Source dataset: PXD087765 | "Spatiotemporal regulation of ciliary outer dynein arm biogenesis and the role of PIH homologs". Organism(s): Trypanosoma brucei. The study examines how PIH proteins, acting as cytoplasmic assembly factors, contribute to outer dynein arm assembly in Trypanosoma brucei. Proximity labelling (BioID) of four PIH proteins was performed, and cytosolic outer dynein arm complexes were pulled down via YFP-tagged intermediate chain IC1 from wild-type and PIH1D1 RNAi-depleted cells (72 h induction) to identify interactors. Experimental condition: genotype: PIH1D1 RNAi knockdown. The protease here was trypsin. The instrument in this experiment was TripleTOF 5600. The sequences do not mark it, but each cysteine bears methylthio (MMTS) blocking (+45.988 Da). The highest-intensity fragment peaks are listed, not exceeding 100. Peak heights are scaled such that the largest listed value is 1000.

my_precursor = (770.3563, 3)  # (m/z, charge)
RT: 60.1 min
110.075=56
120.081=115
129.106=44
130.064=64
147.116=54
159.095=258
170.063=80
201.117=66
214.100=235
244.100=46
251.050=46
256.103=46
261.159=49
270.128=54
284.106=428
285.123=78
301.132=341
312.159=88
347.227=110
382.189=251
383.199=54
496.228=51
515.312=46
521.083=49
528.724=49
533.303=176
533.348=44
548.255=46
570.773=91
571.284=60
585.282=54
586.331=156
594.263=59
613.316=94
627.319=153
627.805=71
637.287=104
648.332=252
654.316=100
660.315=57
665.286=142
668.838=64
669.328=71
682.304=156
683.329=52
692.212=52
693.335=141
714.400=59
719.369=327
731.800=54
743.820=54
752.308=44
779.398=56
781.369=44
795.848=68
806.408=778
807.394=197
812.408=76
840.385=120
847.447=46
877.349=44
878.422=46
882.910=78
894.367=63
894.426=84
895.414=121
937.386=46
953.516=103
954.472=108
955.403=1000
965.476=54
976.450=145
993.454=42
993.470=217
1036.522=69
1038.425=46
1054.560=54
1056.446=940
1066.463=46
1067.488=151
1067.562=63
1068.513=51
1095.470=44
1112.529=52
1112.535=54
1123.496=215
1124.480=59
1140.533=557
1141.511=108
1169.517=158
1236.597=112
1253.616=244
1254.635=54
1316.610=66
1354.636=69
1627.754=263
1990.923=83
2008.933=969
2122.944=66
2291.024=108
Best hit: WNPFHPDVFLTCSADWTVK
Chance of being right: 0.99
Runners-up: none
Modified residues: only the fixed ones; Chemical formula: C108H149N25O28S2; Error: +1.1 ppm; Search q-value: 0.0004; Protein match: Dynein intermediate chain, putative (Tb11.02.2640, Q385R8); Residues: 500-518; Order not fixed by the main ion series: P3-F4, P6-D7, T17-V18
Annotated peaks: 120.081 [imm. F]; 147.116 [y1+]; 159.095 [a1+]; 251.050 [internal TC]; 261.159 [internal FL]; 284.106 [b2-NH3+]; 301.132 [b2+]; 312.159 [internal PDV]; 347.227 [y3+]; 382.189 [internal PFH]; 383.199 [internal PFH isotope]; 496.228 [internal NPFH]; 515.312 [y4-H2O+]; 528.724 [y9++]; 533.303 [y4+]; 570.773 [b9++]; 571.284 [b9++ isotope]; 585.282 [y10++]; 594.263 [internal PFHPD]; 627.319 [b10++]; 648.332 [y5+]; 654.316 [a5+]; 665.286 [b5-NH3+]; 668.838 [b11-H2O++]; 669.328 [b11-NH3++]; 682.304 [b5+]; 693.335 [internal PFHPDV]; 719.369 [y6+]; 743.820 [b12-NH3++]; 752.308 [b12++]; 795.848 [b13++]; 806.408 [y7+]; 877.349 [b7-NH3+]; 882.910 [y15++]; 894.367 [b7+]; 937.386 [y8-H2O+]; 955.403 [y8+]; 965.476 [a8+]; 976.450 [b8-NH3+]; 993.454 [b8+]; 1038.425 [y9-H2O+]; 1056.446 [y9+]; 1112.535 [a9+]; 1123.496 [b9-NH3+]; 1140.533 [b9+]; 1169.517 [y10+]; 1236.597 [b10-NH3+]; 1253.616 [b10+]; 1254.635 [b10+ isotope]; 1316.610 [y11+]; 1354.636 [b11+]; 1627.754 [y14+]; 1990.923 [y17-H2O+]; 2008.933 [y17+]; 2122.944 [y18+]